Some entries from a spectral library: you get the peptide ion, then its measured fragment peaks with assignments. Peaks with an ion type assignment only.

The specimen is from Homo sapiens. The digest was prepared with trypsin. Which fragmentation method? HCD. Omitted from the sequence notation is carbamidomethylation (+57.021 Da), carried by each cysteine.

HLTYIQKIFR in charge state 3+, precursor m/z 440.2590
110.072   1000 [Imm-H]
120.081   698 [Imm-F]
136.076   695 [Imm-Y]
175.119   534 [y1]
223.156   213 [a2]
251.149   510 [b2]
282.185   102 [y4^2+]
322.188   870 [y2]
337.706   164 [y5-17^2+]
434.254   108 [parent-18^3+]
434.584   343 [parent-17^3+]
434.919   362 [parent-17^3+ isotope]
435.272   875 [y3]
497.254   178 [b4-18]
499.297   410 [b8^2+]
515.262   465 [b4]
534.811   110 [y8^2+]
563.367   907 [y4]
591.354   370 [y9^2+]
691.429   353 [y5]
ID confidence: 99%

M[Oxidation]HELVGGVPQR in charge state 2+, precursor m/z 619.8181
102.055   32 [Imm-E]
110.071   64 [Imm-H]
175.119   106 [y1]
221.103   383 [b2-64]
257.106   88 [a2]
267.109   51 [int. HE]
285.101   570 [b2]
350.146   215 [b3-64]
380.192   23 [int. HEL]
383.203   180 [y3-17]
396.134   38 [b3-18]
400.230   250 [y3]
414.144   445 [b3]
463.228   101 [b4-64]
499.232   49 [a4]
499.298   23 [y4]
527.227   259 [b4]
546.301   253 [y10^2+]
556.319   112 [y5]
562.297   48 [b5-64]
587.819   246 [parent-64^2+]
598.299   37 [a5]
610.816   70 [parent-18^2+]
613.340   886 [y6]
626.297   133 [b5]
683.321   25 [b6]
712.409   729 [y7]
740.342   40 [b7]
775.413   30 [b8-64]
811.411   34 [a8]
825.493   791 [y8]
839.404   89 [b8]
936.528   52 [y9-18]
954.536   1000 [y9]
1091.598   107 [y10]
ID confidence: 99%

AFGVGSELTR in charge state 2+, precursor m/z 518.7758
120.081   472 [Imm-F]
129.103   150 [int. GV-28]
157.097   48 [int. GV]
175.119   79 [y1]
191.118   623 [a2]
205.097   23 [int. FG]
219.113   277 [b2]
276.134   320 [b3]
276.166   24 [y2]
347.208   127 [a4]
375.203   29 [b4]
389.251   42 [y3]
400.716   22 [y8-18^2+]
483.257   17 [y9^2+]
605.326   112 [y5]
644.337   19 [y6-18]
662.348   948 [y6]
761.416   153 [y7]
800.426   19 [y8-18]
801.411   14 [y8-17]
818.438   1000 [y8]
965.505   16 [y9]
ID confidence: 99%

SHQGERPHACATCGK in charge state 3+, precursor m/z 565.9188
110.072   282 [Imm-H]
129.103   105 [y1-18]
147.113   52 [y1]
186.124   31 [y2-18]
197.104   106 [a2]
204.135   77 [y2]
207.088   34 [b2-18]
225.098   973 [b2]
335.147   29 [b3-18]
353.157   147 [b3]
364.165   76 [y3]
471.232   26 [int. QGER]
500.740   39 [b9^2+]
536.251   33 [y5]
536.910   279 [y14^3+]
559.917   76 [parent-18^3+]
560.245   187 [parent-17^3+]
579.269   42 [y10^2+]
580.754   26 [b10^2+]
616.273   29 [b11^2+]
643.791   33 [y11^2+]
663.782   15 [y12-17^2+]
666.798   32 [b12^2+]
672.302   544 [y12^2+]
696.282   40 [y6]
727.326   144 [y13-18^2+]
727.819   374 [y13-17^2+]
736.331   1000 [y13^2+]
767.318   55 [y7]
775.324   33 [b14^2+]
775.826   41 [b14^2+ isotope]
1001.429   41 [y9]
ID confidence: 99%